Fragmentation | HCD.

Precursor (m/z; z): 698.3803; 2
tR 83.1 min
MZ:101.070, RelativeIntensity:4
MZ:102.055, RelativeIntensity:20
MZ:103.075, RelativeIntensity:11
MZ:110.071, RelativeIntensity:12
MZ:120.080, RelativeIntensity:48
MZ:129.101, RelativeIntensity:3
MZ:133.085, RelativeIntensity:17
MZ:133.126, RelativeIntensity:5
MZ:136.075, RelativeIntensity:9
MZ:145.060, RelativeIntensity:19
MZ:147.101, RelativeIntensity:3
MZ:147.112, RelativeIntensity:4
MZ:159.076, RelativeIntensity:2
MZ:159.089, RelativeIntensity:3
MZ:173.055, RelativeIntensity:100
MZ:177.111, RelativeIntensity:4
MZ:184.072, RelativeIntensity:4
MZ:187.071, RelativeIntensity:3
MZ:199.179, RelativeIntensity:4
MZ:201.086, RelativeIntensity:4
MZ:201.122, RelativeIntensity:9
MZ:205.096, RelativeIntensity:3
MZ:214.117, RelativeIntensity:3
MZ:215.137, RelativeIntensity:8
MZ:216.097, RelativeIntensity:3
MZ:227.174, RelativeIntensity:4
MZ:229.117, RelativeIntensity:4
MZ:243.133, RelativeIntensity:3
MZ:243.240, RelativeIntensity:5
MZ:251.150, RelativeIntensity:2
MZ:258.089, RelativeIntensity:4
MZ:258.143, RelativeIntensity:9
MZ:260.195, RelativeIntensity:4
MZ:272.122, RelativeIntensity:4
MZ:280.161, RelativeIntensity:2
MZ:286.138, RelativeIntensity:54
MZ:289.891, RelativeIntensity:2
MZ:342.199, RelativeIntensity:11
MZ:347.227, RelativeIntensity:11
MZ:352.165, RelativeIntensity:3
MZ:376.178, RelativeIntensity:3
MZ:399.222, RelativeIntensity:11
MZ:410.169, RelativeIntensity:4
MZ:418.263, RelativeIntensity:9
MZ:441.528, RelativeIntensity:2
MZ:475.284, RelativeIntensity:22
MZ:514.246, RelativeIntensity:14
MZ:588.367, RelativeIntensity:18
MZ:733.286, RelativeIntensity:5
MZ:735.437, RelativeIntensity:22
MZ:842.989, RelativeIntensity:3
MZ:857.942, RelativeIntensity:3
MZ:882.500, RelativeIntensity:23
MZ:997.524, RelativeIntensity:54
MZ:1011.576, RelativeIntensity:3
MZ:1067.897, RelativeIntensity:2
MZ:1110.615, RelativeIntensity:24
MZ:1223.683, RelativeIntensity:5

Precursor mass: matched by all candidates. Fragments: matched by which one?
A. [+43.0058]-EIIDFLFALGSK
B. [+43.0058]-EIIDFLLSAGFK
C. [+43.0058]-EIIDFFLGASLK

Selected: C, [+43.0058]-EIIDFFLGASLK. Matched b and y ions by option: 11 for A, 10 for B and 15 for C.

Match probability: 0.99
Explained peaks: 102.055 [immonium E], 120.080 [immonium F], 129.101 [y1-H2O+], 145.060 [a1+], 147.112 [y1+], 159.076 [internal-AS], 173.055 [b1+], 199.179 [internal-II-CO], 201.122 [internal-SL], 216.097 [internal-GAS], 227.174 [internal-II], 229.117 [internal-ID], 258.143 [a2+], 260.195 [y2+], 286.138 [b2+], 342.199 [internal-IID], 347.227 [y3+], 399.222 [b3+], 410.169 [internal-DFF], 418.263 [y4+], 475.284 [y5+], 514.246 [b4+], 588.367 [y6+], 735.437 [y7+], 882.500 [y8+], 997.524 [y9+], 1110.615 [y10+], 1223.683 [y11+]